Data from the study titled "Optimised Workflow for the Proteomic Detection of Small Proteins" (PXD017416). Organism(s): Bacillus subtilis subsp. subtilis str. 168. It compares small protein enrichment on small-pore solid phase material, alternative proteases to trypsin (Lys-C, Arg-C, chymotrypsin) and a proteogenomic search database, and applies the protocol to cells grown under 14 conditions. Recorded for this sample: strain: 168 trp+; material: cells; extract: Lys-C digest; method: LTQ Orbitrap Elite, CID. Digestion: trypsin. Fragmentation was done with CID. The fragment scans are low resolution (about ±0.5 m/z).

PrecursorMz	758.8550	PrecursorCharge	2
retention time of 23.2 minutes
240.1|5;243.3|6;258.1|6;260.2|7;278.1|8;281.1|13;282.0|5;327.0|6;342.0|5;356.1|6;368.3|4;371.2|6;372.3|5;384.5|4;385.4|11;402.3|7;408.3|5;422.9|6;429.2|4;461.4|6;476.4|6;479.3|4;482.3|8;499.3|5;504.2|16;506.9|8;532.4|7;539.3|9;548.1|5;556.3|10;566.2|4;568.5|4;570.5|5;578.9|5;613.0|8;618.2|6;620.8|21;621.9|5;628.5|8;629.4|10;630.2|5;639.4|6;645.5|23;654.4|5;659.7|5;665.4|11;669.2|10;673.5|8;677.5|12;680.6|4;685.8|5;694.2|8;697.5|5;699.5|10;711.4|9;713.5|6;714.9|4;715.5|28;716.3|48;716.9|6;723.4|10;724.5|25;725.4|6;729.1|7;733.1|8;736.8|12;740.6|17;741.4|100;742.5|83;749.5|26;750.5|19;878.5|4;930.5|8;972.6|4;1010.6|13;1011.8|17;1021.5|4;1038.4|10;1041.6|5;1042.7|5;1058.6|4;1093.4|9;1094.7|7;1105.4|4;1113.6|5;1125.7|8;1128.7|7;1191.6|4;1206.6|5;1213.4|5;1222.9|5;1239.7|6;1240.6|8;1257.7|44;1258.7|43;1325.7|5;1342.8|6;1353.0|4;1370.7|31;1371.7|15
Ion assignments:
y4: 476.4
y5: 639.4
y8: 1010.6
y9: 1125.7
b2: 278.1
b7: 878.5
b8: 1041.6
b9: 1128.7
b10: 1257.7
b10 2+: 629.4
b11: 1370.7
y2-NH3: 243.3
b10-NH3: 1240.6
a4: 479.3
b10 M+1: 1258.7
b11 M+1: 1371.7
Candidate peptides:
  YNNDTNRYSEIK (very strong)
Modifications: none
Molecular formula: C64H97N19O24
Theoretical neutral mass: 1515.6954 Da
Protein's organism: Bacillus subtilis
Measured neutral mass: 1515.695 Da
Order not shown by the fragments: Y1-N2, T5-R7